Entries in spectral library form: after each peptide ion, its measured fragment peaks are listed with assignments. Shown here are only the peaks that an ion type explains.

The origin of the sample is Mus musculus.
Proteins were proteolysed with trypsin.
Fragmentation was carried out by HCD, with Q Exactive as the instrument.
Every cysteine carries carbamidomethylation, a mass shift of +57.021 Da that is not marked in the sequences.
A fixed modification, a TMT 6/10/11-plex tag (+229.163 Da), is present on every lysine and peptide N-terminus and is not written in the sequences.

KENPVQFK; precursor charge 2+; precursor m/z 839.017
230.170	100	whole tag
376.275	47	y1+
464.287	4	b4++
513.820	5	b5++
523.344	24	y2+
559.433	7	a1+
577.850	8	b6++
587.428	20	b1+
634.375	5	y3-NH3+
651.402	17	y3+
688.474	8	a2+
716.471	17	b2+
802.520	7	a3+
830.511	47	b3+
847.523	28	y5+
927.568	6	b4+
961.565	12	y6+
998.640	10	a5+
1026.634	15	b5+
1090.608	10	y7+
1126.696	4	a6+
1154.692	17	b6+
1301.762	7	b7+
Certainty: 99%

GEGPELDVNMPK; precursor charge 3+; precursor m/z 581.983
104.053	10	immonium M
187.107	9	int DV-CO
201.123	2	int LD-CO
214.118	6	int VN
215.102	3	int DV
227.102	3	int PE
229.118	11	int LD
230.170	35	whole tag
237.168	15	y2++
287.191	3	b1+
329.145	2	int DVN
376.275	31	y1+
388.238	4	a2+
416.234	12	b2+
455.247	2	b3-H2O+
473.256	30	b3+
473.328	100	y2+
570.308	2	b4+
604.369	6	y3+
671.355	12	a5+
699.350	58	b5+
701.385	5	y4-NH3+
718.411	9	y4+
784.439	4	a6+
812.434	7	b6+
909.452	2	b7-H2O+
927.461	54	b7+
1008.525	5	b8-H2O+
1026.529	3	b8+
1140.571	6	b9+
Certainty: 99%

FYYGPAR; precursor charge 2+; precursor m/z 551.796
112.087	15	immonium R-NH3
120.081	10	immonium F
136.076	39	immonium Y
141.102	8	int PA-CO
155.081	13	int GP
157.108	5	y1-H2O+
158.092	22	y1-NH3+
169.097	10	int PA
175.119	98	y1+
226.118	11	int GPA
229.129	6	y2-NH3+
230.170	100	whole tag
326.182	29	y3-NH3+
349.243	18	a1+
377.238	39	b1+
383.203	28	y4-NH3+
400.230	11	y4+
512.307	12	a2+
540.301	46	b2+
546.266	6	y5-NH3+
563.293	11	y5+
675.369	9	a3+
703.364	22	b3+
726.356	21	y6+
760.386	64	b4+
Certainty: 99%

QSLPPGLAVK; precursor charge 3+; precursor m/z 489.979
143.118	12	int GL-CO
155.081	11	int PG
171.112	4	int GL
195.113	4	int PP
230.170	70	whole tag
252.134	19	int PPG
268.165	6	int PGL
330.233	5	y4++
339.202	5	int PGLA
358.228	21	b1+
365.218	5	int LPPG
376.275	100	y1+
407.273	5	y6++
417.265	9	a2+
427.249	11	b2-H2O+
445.260	68	b2+
455.798	10	y7++
475.343	50	y2+
530.349	25	a3+
540.333	16	b3-H2O+
546.380	49	y3+
558.344	90	b3+
659.464	6	y4+
716.486	13	y5+
809.470	27	b6+
813.538	14	y6+
Certainty: 99%

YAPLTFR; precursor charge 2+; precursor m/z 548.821
112.087	13	immonium R-NH3
120.081	69	immonium F
136.075	7	immonium Y
141.102	5	int AP-CO
158.092	26	y1-NH3+
169.097	7	int AP
175.119	91	y1+
183.149	10	int PL-CO
211.144	13	int PL
221.128	22	int TF-CO
230.170	83	whole tag
249.123	13	int TF
282.181	4	int APL
294.181	12	int PLT-H2O
305.160	22	y2-NH3+
312.191	16	int PLT
322.187	10	y2+
365.238	23	a1+
383.228	5	int APLT
393.233	53	b1+
406.208	12	y3-NH3+
423.234	6	y3+
436.275	16	a2+
464.270	100	b2+
561.321	11	b3+
616.344	14	y5-NH3+
633.371	28	y5+
646.411	18	a4+
674.406	44	b4+
687.382	8	y6-NH3+
704.407	22	y6+
747.458	8	a5+
757.443	14	b5-H2O+
775.453	21	b5+
Certainty: 99%